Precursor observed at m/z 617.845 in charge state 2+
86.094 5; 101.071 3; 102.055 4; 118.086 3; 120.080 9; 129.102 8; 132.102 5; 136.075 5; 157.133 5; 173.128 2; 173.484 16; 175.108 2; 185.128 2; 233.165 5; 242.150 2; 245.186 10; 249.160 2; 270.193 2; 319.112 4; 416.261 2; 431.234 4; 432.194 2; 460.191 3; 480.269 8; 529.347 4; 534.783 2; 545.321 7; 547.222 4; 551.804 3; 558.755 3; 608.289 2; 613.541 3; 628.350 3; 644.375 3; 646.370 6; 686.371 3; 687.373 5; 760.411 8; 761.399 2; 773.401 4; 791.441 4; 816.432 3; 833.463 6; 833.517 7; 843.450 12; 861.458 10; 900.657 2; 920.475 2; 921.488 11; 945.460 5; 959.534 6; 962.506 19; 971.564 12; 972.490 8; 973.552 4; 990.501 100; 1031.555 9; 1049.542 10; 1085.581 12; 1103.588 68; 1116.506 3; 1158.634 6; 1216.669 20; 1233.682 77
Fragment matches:
y1+ +L 132.102
y2+ +L 245.186
b2+ +RL 270.193
b4+ +FQ 545.321
b5+ +T 646.370
b6+ +N 760.411
b7+ +T 861.458
b7++ 431.234
b8+ +E 990.501
b9+ +L 1103.588
b7-H2O+ 843.450
b8-H2O+ 972.490
b9-H2O+ 1085.581
a7+ 833.463
a8+ 962.506
immonium Q 101.071
immonium E 102.055
immonium F 120.080
Proposed sequence: RLFQTNTELL
Assignment confidence: confident
Monoisotopic mass: 1233.6717 Da; Bonds covered: 7 of 9; Taxon: Homo sapiens; Observed mass: 1233.675 Da; Order not fixed by the main ion series: R1-L2, F3-Q4

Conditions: Sampled organism(s): Homo sapiens. No protease was used to prepare these peptides. What were the spectra measured on? Orbitrap Fusion.